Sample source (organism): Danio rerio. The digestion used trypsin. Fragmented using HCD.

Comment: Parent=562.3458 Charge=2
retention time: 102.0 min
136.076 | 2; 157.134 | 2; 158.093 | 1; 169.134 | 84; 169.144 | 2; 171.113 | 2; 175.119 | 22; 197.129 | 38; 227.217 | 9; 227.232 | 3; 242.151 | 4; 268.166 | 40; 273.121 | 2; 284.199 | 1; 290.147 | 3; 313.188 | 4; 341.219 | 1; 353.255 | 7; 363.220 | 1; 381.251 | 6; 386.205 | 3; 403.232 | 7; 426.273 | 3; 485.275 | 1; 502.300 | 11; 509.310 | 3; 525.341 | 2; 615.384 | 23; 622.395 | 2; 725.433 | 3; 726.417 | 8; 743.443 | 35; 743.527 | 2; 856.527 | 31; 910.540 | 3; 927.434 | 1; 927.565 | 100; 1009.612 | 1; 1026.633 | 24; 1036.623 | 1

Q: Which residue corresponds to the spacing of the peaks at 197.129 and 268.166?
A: They sit 71.037 apart, and that matches alanine (A) (residue mass 71.037).

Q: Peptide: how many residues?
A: The peptide has 10 residues.

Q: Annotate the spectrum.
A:
y1-NH3: 158.093
a2: 169.134
int VA: 171.113
y1: 175.119
b2: 197.129
int LQ: 242.151
b3: 268.166
y2-NH3: 273.121
int VAL: 284.199
y2: 290.147
int ALQ: 313.188
int QLV: 341.219
a4: 353.255
y6-H2O++: 363.220
b4: 381.251
y3-NH3: 386.205
y3: 403.232
int ALQL: 426.273
y4-NH3: 485.275
y4: 502.300
b5: 509.310
y5: 615.384
b6: 622.395
y6-H2O: 725.433
y6-NH3: 726.417
y6: 743.443
y7: 856.527
y8-NH3: 910.540
y8: 927.565
y9-NH3: 1009.612
y9: 1026.633

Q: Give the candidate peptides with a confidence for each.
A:
1. PVALQLVLDR - near certain, 99%

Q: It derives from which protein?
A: Vitellogenin 6 precursor (vtg6, A0A8M1NG90), residues 546 to 555; number of other genes with the same peptide: 3.

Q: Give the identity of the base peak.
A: Assignment for m/z 927.565: y8, i.e. the last 8 residues (ALQLVLDR), charge 1+.

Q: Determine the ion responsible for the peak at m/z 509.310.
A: The peak at m/z 509.310 is assigned to b5, which represents the first 5 residues (PVALQ), charge 1+.

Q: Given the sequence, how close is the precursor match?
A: The mass error is +0.8 ppm, as the calculated m/z is 562.3453.